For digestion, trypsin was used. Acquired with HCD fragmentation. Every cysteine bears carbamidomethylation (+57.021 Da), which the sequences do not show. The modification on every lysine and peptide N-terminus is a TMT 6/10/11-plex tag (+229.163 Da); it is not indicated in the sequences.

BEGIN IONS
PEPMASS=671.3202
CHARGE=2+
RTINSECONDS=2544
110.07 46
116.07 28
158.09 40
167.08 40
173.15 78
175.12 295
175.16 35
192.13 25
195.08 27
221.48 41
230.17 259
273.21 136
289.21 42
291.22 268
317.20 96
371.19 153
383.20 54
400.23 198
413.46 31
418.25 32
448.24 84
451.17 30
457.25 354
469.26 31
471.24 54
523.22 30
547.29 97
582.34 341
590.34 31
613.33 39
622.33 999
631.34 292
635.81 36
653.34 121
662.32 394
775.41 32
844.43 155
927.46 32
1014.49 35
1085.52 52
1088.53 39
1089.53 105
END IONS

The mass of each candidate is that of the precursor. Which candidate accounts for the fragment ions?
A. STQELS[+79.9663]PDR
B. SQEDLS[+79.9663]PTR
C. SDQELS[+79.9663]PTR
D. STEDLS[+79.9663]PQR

The answer is STEDLS[+79.9663]PQR, option D. Number of matched b and y ions: 3 for A, 2 for B, 2 for C and 7 for D.

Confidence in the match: near certain, 99%
Annotation: y(1) = 175.12, y(3) = 400.23, b(1) = 317.20, b(2) = 418.25, b(3) = 547.29, b(4) = 662.32, b(5) = 775.41, y(1)-17 = 158.09, y(3)-17 = 383.20, y(4)-98 = 469.26, y(5)-98 = 582.34, y(8)-98 = 927.46, b(6)-98 = 844.43, a(1) = 289.21, p-98(2+) = 622.33, tag ion = 230.17